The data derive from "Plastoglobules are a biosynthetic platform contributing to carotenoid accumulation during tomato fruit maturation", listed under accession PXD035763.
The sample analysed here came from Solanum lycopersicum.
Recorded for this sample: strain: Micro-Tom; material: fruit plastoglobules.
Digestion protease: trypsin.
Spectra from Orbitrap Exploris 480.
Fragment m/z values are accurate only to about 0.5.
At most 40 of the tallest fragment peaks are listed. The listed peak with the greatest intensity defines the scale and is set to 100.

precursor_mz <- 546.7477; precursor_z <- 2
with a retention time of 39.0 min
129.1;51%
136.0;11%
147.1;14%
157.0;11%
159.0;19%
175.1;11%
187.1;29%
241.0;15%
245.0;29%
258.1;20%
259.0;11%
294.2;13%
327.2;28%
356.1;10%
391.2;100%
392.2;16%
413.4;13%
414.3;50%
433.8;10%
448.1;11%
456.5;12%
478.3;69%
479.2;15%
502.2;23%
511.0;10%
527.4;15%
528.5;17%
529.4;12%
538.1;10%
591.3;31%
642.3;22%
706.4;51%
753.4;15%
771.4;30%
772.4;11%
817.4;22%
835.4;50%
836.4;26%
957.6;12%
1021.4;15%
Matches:
1. AGEEDLSPM[Oxidation]K [99%]
Modifications: oxidation on M9; Calculated mass: 1091.4805 Da; Error: +0.3 ppm; Matched intensity: 58%; Cleavages seen: 9 of 9; Observed mass: 1091.481 Da; Order taken from the database: none
What each peak is: 147.1 y1 | 294.2 y2 | 391.2 y3 | 478.3 y4 | 591.3 y5 | 706.4 y6 | 835.4 y7 | 1021.4 y9 | 129.1 b2 | 258.1 b3 | 502.2 b5 | 817.4 y7-H2O | 771.4 a8 | 392.2 y3 iso1 | 479.2 y4 iso1 | 836.4 y7 iso1